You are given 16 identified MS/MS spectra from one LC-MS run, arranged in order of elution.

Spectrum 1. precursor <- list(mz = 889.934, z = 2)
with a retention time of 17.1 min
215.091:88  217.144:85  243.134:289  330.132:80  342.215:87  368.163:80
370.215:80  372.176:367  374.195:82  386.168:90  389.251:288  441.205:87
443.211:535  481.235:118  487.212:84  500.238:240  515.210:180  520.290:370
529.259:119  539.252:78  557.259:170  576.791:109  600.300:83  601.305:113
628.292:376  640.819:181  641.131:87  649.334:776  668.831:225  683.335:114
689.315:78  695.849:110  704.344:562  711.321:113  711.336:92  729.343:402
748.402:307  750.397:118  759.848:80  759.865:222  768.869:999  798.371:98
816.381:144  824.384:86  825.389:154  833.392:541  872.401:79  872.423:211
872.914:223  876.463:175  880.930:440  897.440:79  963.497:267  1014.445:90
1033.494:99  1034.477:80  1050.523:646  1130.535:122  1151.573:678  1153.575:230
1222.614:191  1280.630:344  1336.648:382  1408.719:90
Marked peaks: y3 (389.251), y4 (520.290), y5 (649.334), y6 (748.402), y7 (876.463), y8 (963.497), y9 (1050.523), y10 (1151.573), y11 (1222.614), y13 (1336.648), y13^2+ (668.831), y14^2+ (704.344), y15^2+ (768.869), y16^2+ (833.392), b2 (243.134), b3 (372.176), b4 (443.211), b5 (500.238), b6 (557.259), b7 (628.292), b8 (729.343), b9 (816.381), b12 (1130.535), y9-NH3 (1033.494), y15-H2O^2+ (759.865), y16-H2O^2+ (824.384), b6-H2O (539.252), b8-H2O (711.336), b9-H2O (798.371), b11-NH3 (1014.445), a6 (529.259), a7 (600.300), precursor-H2O^2+ (880.930), int EEA (330.132)
Likeliest peptide: LEEAGGATSSQVEMNKK
Match probability: 0.99
Elemental formula: C72H123N21O29S

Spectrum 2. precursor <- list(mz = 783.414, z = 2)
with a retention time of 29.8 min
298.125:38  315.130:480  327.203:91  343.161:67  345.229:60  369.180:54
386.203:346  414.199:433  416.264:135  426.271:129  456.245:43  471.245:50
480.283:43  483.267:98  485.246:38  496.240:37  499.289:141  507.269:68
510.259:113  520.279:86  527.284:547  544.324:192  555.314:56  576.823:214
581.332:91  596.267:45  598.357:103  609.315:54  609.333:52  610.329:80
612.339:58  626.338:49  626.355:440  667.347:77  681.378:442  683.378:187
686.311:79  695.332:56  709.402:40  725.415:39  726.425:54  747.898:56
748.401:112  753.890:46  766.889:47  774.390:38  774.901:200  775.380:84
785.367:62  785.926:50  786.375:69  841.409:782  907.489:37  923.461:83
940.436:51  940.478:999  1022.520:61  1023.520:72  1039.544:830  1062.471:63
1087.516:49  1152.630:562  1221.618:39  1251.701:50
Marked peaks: y3 (345.229), y4 (416.264), y5 (544.324), y6 (681.378), y7 (841.409), y8 (940.478), y9 (1039.544), y9^2+ (520.279), y10 (1152.630), y10^2+ (576.823), y11 (1251.701), y12^2+ (683.378), y13^2+ (747.898), b3 (315.130), b4 (414.199), b5 (527.284), b6 (626.355), b7 (725.415), b9 (1022.520), b11 (1221.618), y8-NH3 (923.461), b5-NH3 (510.259), b6-NH3 (609.333), a4 (386.203), a5 (499.289), a6 (598.357), precursor-NH3^2+ (774.901), int NVL (327.203), int ENV (343.161), int NVLV (426.271), int ENVL (456.245), b9 isotope (1023.520)
Likeliest peptide: AENVLVVC(+57.02)HQAVAR
Match probability: 0.99
Elemental formula: C66H112N22O20S

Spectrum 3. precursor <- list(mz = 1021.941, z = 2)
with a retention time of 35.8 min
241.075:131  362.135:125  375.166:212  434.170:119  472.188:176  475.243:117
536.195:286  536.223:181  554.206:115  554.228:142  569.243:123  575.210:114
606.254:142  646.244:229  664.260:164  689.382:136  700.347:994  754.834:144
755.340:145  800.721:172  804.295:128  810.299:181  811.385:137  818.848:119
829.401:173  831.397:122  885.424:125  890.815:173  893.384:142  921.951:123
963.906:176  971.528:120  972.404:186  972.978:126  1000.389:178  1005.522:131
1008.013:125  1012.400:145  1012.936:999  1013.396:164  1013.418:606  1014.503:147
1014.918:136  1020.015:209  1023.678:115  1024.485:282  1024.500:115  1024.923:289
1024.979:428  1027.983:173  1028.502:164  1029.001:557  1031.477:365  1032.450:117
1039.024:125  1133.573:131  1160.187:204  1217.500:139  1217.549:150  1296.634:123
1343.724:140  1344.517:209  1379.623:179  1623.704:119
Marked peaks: y3 (475.243), y5 (700.347), y6 (829.401), y8 (1031.477), y11 (1379.623), y14^2+ (893.384), b4 (536.195), b5 (664.260), b8 (1012.400), y6-H2O (811.385), b5-H2O (646.244), b6-NH3 (810.299), precursor-H2O^2+ (1012.936), precursor-NH3^2+ (1013.418), b8 isotope (1013.396)
Likeliest peptide: EQYDQYGQAMEPQYHR
Match probability: 0.90
Elemental formula: C88H123N25O30S

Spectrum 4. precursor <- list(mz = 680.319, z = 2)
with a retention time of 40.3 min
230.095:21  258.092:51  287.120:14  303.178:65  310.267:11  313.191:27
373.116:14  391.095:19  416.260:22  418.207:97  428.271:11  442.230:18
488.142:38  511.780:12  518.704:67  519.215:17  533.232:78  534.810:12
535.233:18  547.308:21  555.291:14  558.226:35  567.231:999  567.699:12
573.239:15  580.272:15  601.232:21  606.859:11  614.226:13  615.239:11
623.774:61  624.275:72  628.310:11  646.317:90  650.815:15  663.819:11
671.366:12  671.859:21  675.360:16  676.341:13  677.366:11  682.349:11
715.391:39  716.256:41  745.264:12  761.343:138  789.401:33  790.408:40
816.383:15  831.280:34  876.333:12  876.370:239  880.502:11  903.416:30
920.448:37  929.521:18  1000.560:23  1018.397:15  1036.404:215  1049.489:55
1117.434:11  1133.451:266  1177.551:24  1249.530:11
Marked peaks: y3 (303.178), y4 (418.207), y5 (533.232), y6 (646.317), y7 (761.343), y8 (876.370), y9 (1036.404), y9^2+ (518.704), y10 (1133.451), y10^2+ (567.231), y11^2+ (623.774), y6-H2O (628.310), y9-H2O (1018.397), y10-H2O^2+ (558.226), int PC(+57.02)-CO (230.095), int PC(+57.02) (258.092), int PC(+57.02)D (373.116), int C(+57.02)DD (391.095), int PC(+57.02)DD (488.142), int PC(+57.02)DDL (601.232), int PC(+57.02)DDLD (716.256), y11^2+ isotope (624.275)
Likeliest peptide: ILPC(+57.02)DDLDDGAR
Match probability: 0.99
Elemental formula: C55H90N16O22S

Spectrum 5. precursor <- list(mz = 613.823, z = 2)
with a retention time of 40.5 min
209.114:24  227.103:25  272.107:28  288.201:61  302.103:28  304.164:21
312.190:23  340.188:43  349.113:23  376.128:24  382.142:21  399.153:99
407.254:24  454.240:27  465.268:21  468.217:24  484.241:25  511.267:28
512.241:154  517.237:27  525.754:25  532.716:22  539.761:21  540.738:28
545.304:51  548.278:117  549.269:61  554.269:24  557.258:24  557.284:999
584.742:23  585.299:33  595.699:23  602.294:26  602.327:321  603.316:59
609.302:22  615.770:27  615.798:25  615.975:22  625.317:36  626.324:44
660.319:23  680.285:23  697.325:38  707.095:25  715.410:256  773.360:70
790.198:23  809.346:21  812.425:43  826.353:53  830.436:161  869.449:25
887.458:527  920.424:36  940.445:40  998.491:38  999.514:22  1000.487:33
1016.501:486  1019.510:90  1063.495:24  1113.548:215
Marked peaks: y2 (288.201), y4 (545.304), y5 (602.327), y6 (715.410), y7 (830.436), y8 (887.458), y9 (1016.501), y10 (1113.548), y10^2+ (557.284), b3 (340.188), b5 (512.241), b6 (625.317), y5-NH3 (585.299), y7-H2O (812.425), y8-H2O (869.449), y9-H2O (998.491), y10-H2O^2+ (548.278), a3 (312.190), a5 (484.241), int PE (227.103), int PEGD (399.153)
Likeliest peptide: LPEGDLGQEIR
Match probability: 0.99
Elemental formula: C52H87N15O19

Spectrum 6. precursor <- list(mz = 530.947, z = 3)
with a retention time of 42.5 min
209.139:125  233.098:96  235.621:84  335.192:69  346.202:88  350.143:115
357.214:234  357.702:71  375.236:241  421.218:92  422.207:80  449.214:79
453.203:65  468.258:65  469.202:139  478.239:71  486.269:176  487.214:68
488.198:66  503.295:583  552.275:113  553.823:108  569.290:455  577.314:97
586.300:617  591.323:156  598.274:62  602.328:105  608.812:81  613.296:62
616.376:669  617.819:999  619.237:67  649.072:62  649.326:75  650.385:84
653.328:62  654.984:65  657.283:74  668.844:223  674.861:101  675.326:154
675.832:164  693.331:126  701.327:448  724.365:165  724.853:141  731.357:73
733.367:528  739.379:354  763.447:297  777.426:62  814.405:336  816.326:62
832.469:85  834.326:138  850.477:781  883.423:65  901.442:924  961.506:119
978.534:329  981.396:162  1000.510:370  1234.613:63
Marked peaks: y4 (586.300), y5 (701.327), y6 (814.405), y7 (901.442), y8 (1000.510), y9^2+ (569.290), y10 (1234.613), y10^2+ (617.819), y11^2+ (675.326), y12^2+ (739.379), b3 (357.214), b5 (591.323), b7 (777.426), y3-H2O (421.218), y3-NH3 (422.207), y7-H2O (883.423), y10-H2O^2+ (608.812), b11-H2O^2+ (649.326), int DPHV (449.214), int KDPH (478.239), y11^2+ isotope (675.832)
Likeliest peptide: IKDPHVSLDFYTR
Match probability: 0.99
Elemental formula: C73H111N19O21

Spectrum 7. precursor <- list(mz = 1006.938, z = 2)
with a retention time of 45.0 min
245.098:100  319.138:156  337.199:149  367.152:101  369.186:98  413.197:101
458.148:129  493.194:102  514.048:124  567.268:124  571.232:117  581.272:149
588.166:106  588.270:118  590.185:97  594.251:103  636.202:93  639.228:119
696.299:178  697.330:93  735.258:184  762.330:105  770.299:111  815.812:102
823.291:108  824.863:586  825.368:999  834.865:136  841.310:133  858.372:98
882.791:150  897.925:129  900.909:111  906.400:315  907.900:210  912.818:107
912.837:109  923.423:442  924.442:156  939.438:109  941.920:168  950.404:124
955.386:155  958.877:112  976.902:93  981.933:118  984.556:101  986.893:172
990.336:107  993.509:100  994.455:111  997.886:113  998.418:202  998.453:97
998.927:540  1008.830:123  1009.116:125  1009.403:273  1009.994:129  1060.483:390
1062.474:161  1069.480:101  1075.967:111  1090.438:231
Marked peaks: y4 (581.272), y5 (696.299), y8 (923.423), y9 (1060.483), y14^2+ (824.863), y15^2+ (906.400), b9 (1090.438), b6-H2O (735.258), b7-NH3 (823.291), precursor-NH3^2+ (998.418), y14^2+ isotope (825.368)
Likeliest peptide: NSYPC(+57.02)MSLHGGIDQYDR
Match probability: 0.90
Elemental formula: C84H125N25O29S2

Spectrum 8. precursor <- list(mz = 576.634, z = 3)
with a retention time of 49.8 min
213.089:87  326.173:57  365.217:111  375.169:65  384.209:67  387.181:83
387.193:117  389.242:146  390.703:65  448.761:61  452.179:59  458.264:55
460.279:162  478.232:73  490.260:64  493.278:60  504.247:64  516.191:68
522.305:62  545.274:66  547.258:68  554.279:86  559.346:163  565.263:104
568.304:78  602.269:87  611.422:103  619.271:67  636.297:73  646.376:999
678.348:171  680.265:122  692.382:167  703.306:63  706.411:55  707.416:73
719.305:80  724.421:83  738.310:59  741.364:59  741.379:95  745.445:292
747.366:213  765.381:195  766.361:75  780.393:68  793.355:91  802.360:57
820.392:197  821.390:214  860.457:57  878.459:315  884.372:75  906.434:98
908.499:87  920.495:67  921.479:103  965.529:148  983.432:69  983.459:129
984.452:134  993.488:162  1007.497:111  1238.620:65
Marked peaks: y3 (389.242), y4 (460.279), y5 (559.346), y6 (646.376), y7 (745.445), y8 (908.499), y9 (965.529), y12 (1238.620), y14^2+ (741.379), b4 (490.260), b8 (820.392), b9 (983.459), b8-H2O (802.360)
Likeliest peptide: VFDKDGTGYVSVAELK
Match probability: 0.99
Elemental formula: C78H122N18O26

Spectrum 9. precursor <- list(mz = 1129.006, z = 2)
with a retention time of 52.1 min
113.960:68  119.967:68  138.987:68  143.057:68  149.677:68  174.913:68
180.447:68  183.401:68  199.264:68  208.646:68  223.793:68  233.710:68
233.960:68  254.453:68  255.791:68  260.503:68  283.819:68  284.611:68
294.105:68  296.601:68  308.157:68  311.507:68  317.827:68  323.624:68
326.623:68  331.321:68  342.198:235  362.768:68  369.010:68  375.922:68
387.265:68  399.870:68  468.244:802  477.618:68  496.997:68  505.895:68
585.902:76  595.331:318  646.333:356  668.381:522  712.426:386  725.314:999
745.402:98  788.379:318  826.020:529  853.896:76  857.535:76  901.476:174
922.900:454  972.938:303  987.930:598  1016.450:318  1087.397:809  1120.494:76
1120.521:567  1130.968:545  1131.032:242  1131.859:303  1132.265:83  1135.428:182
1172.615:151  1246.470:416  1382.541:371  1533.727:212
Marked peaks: y5 (725.314), y8 (1087.397), y11 (1382.541), y15^2+ (922.900), b7 (712.426), precursor-NH3^2+ (1120.494)
Likeliest peptide: VALEVLSYHASC(+57.02)SDEEYER
Match probability: 0.90
Elemental formula: C96H145N25O36S

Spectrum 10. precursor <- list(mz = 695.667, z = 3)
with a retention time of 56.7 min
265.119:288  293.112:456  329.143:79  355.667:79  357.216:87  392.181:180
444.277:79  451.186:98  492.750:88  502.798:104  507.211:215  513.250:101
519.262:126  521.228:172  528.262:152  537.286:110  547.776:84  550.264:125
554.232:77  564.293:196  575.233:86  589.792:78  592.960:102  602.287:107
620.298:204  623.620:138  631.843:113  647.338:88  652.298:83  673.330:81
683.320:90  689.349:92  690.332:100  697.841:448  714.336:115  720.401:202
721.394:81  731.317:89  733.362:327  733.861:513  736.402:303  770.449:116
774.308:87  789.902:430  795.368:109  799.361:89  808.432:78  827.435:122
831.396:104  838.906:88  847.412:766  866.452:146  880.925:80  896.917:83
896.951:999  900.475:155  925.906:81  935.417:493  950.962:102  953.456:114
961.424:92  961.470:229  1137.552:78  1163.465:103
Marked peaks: y6 (736.402), y11^2+ (697.841), y12^2+ (733.362), y13^2+ (789.902), y14^2+ (847.412), y15^2+ (896.951), y16^2+ (961.470), b2 (293.112), b3 (392.181), b4 (507.211), b5 (620.298), y4-NH3 (519.262), y14-NH3^2+ (838.906), b5-H2O (602.287), b6-H2O (673.330), b15-H2O^2+ (896.917), b16-NH3^2+ (961.424), a2 (265.119), y12^2+ isotope (733.861)
Likeliest peptide: YEVDLAEQTHYTVFNQK
Match probability: 0.99
Elemental formula: C94H137N23O31

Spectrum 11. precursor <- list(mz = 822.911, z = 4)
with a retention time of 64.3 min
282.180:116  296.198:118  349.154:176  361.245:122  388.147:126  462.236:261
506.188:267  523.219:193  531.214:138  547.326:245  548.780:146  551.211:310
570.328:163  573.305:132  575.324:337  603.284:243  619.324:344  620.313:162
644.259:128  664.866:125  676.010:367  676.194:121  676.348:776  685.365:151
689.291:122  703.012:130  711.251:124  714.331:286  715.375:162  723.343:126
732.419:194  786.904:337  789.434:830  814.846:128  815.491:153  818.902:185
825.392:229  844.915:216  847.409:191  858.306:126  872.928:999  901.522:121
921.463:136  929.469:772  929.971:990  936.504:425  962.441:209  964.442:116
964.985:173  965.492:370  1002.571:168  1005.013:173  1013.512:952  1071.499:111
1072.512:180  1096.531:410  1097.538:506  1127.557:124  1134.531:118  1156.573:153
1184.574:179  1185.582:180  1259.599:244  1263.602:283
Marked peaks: y7 (901.522), y8 (1002.571), y9^2+ (570.328), y13^2+ (786.904), y15^2+ (872.928), y16^2+ (929.469), y17^2+ (964.985), y18^2+ (1013.512), y18^3+ (676.010), y21^2+ (1127.557), y23^2+ (1184.574), b4 (462.236), b5 (575.324), b9 (921.463), b14 (1263.602), y18-NH3^2+ (1005.013), b7-H2O (715.375), a5 (547.326), int PAI (282.180), int GYQ (349.154), y18^3+ isotope (676.348), y16^2+ isotope (929.971), y17^2+ isotope (965.492)
Likeliest peptide: LGYQISASTGGGGNPAIGDNMSTHTSHYILIR
Match probability: 0.90
Elemental formula: C141H222N42O47S

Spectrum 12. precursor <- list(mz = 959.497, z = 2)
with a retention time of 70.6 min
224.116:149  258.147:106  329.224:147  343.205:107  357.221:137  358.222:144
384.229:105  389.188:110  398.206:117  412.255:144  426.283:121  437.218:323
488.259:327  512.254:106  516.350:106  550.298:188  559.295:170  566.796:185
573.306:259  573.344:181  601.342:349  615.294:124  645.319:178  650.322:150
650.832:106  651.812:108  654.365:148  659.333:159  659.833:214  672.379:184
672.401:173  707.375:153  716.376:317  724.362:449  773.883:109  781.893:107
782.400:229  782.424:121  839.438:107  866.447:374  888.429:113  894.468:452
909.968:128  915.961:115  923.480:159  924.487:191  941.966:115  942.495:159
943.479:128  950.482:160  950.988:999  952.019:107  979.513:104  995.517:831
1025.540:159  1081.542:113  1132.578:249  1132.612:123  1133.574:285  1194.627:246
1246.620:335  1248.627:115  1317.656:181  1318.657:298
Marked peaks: y3 (437.218), y4 (550.298), y6 (724.362), y8 (894.468), y9 (995.517), y10 (1132.578), y10^2+ (566.796), y11 (1246.620), y12 (1317.656), y12^2+ (659.333), y16^2+ (866.447), y17^2+ (909.968), b5 (488.259), b6 (601.342), b7 (672.379), b9 (923.480), b11 (1081.542), b12 (1194.627), y11-NH3^2+ (615.294), y12-H2O^2+ (650.322), b7-H2O (654.365), a6 (573.344), precursor-H2O^2+ (950.482), precursor-NH3^2+ (950.988), int SGL (258.147), int SGLM (389.188), y12^2+ isotope (659.833), y10 isotope (1133.574)
Likeliest peptide: VSGLMLANHTGISSLFDR
Match probability: 0.99
Elemental formula: C83H136N24O26S

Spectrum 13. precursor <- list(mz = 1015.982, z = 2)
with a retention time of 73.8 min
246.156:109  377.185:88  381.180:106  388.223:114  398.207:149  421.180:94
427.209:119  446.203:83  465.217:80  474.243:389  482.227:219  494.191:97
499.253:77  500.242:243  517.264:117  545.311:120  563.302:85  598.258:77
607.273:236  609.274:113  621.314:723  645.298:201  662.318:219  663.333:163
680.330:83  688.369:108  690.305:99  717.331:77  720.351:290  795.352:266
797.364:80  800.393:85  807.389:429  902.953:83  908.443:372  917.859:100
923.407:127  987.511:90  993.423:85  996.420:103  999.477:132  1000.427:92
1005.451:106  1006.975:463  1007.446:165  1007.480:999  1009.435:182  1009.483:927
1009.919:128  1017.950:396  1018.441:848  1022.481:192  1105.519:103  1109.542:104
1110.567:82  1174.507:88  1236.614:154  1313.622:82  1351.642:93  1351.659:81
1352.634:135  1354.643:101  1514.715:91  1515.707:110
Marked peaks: y2 (246.156), y4 (474.243), y5 (621.314), y6 (807.389), y7 (908.443), y8 (1009.483), y10 (1236.614), y11 (1351.642), y12 (1514.715), b5 (517.264), b6 (680.330), b7 (795.352), b8 (923.407), b9 (1022.481), b4-H2O (398.207), b5-H2O (499.253), b5-NH3 (500.242), b6-H2O (662.318), b9-NH3 (1005.451), b10-H2O (1105.519), precursor-H2O^2+ (1006.975), precursor-NH3^2+ (1007.480), y11 isotope (1352.634), y12 isotope (1515.707)
Likeliest peptide: QSSITYDQVTTWFNNAR
Match probability: 0.99
Elemental formula: C89H131N25O30

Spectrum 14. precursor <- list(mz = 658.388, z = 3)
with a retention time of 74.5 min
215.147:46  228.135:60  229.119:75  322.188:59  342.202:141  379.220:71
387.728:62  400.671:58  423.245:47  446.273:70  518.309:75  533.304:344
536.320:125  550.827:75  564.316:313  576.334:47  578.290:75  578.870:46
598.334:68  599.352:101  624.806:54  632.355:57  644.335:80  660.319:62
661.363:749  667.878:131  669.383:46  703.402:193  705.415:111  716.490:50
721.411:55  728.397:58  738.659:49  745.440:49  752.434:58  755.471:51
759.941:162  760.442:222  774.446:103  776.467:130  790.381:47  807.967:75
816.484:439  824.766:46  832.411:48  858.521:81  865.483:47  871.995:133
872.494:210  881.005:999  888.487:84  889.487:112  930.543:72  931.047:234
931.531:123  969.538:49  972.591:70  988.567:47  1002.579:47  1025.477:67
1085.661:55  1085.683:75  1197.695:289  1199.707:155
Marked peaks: y4 (446.273), y5 (533.304), y6 (661.363), y10^2+ (550.827), y11 (1197.695), y11^2+ (599.352), y12^2+ (667.878), y13^2+ (703.402), y14^2+ (759.941), y15^2+ (816.484), y16^2+ (881.005), y17^2+ (930.543), b3 (342.202), b7 (776.467), b15^2+ (807.967), y6-NH3 (644.335), y16-H2O^2+ (871.995), y16-NH3^2+ (872.494), int LN (228.135), int VE (229.119), int LAH (322.188), y14^2+ isotope (760.442)
Likeliest peptide: LVELLAHPILNVQSSALR
Match probability: 0.99
Elemental formula: C89H153N25O25

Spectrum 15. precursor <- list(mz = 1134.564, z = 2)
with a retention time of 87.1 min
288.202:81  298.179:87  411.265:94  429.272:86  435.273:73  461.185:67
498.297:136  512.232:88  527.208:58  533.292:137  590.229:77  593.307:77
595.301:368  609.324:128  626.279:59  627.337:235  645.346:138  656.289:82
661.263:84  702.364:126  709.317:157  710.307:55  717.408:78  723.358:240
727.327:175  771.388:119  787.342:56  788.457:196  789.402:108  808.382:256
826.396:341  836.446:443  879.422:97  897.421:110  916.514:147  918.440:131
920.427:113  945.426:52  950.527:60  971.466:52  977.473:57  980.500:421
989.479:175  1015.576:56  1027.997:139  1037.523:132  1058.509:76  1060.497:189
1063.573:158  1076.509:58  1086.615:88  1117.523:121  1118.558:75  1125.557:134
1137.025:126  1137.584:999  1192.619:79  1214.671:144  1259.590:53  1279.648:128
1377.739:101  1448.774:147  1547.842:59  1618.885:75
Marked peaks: y2 (288.202), y3 (435.273), y4 (595.301), y5 (723.358), y6 (836.446), y8 (1063.573), y9 (1192.619), y10 (1279.648), y16^2+ (920.427), b4 (429.272), b6 (645.346), b7 (702.364), b8 (789.402), b9 (918.440), b10 (989.479), b11 (1076.509), b3-H2O (298.179), b4-H2O (411.265), b5-H2O (498.297), b6-H2O (627.337), b8-H2O (771.388), b10-H2O (971.466), b11-H2O (1058.509), precursor-H2O^2+ (1125.557)
Likeliest peptide: ITTLSEGSEASENILQC(+57.02)FLR
Match probability: 0.99
Elemental formula: C96H158N26O35S

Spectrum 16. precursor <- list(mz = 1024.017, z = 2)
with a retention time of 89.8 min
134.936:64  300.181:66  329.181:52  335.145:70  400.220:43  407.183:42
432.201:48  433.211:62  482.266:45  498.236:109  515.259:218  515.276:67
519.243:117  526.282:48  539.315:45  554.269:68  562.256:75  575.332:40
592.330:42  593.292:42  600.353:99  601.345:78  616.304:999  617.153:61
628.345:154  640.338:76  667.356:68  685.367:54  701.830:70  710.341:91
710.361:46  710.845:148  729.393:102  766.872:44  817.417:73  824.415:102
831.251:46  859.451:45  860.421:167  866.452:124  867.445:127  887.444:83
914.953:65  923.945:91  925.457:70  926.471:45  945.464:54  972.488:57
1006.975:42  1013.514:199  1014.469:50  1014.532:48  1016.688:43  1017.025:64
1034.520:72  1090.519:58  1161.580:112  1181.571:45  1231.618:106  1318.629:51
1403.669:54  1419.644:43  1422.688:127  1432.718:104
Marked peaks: y4 (519.243), y5 (616.304), y6 (729.393), y7 (866.452), y8 (1013.514), y10 (1231.618), y12^2+ (710.341), y15^2+ (923.945), b3 (329.181), b4 (515.259), b5 (628.345), b6 (685.367), b8 (887.444), b9 (1034.520), b10 (1181.571), b11 (1318.629), y12-NH3^2+ (701.830), y15-H2O^2+ (914.953), b4-NH3 (498.236), b6-H2O (667.356), a5 (600.353), a8 (859.451), int FFH (432.201), y12^2+ isotope (710.845)
Likeliest peptide: SLQWLGMAFFHIPETNR
Match probability: 0.99
Elemental formula: C95H139N25O24S

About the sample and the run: Origin (species): Adineta vaga. Conditions of this sample: material: whole animal soluble protein extract. Digestion: trypsin. Which instrument? timsTOF Pro.